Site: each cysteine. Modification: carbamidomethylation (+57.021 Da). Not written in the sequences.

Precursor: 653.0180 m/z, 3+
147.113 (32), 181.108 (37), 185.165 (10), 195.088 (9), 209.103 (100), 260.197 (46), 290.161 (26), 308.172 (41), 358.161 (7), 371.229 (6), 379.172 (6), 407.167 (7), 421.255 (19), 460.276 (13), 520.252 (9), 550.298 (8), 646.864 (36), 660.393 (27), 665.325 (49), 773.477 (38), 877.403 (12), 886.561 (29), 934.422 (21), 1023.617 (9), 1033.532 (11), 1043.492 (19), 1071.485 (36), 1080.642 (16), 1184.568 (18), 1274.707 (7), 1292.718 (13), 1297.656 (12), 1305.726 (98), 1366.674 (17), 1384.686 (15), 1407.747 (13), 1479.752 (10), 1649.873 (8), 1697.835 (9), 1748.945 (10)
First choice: HAVIEDPDGHLISIAEIK, 99%
Mods: none
Cleavages seen: 14 of 17
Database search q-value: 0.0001
Protein: Putative glyoxalase/bleomycin resistance protein/dioxygenase (NVIE_003830, A0A060HGV2)
Organism: Nitrososphaera viennensis
Observed mass: 1956.032 Da
Order taken from the database: H1-A2, P7-D8, A15-E16
Ions assigned:
y1 147.113
a2 181.108
internal GH 195.088
b2 209.103
y2 260.197
b3-H2O 290.161
b3 308.172
internal IED 358.161
y3-H2O 371.229
internal PDGH 407.167
b4 421.255
y4 460.276
internal PDGHL 520.252
b5 550.298
y12(2+) 646.864
y6 660.393
b6 665.325
y7 773.477
b8 877.403
y8 886.561
b9 934.422
y9 1023.617
a10 1043.492
b10 1071.485
y10 1080.642
b11 1184.568
y12-H2O 1274.707
y12 1292.718
b12 1297.656
b13-H2O 1366.674
b13 1384.686
y13 1407.747
b14-H2O 1479.752
y15 1649.873
b16 1697.835
y16 1748.945

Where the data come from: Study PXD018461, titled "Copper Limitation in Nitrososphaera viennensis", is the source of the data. Organism: Nitrososphaera viennensis EN76. Sample conditions: strain: EN76; material: cells; treatment: copper limitation (TETA chelator); time: 13 days; extract: TRIzol protein extract. Enzymatic digestion was performed using trypsin. For these measurements the instrument was Q Exactive Plus. The peak lists were processed by MaxQuant, which moves fragments of known charge to their 1+ m/z.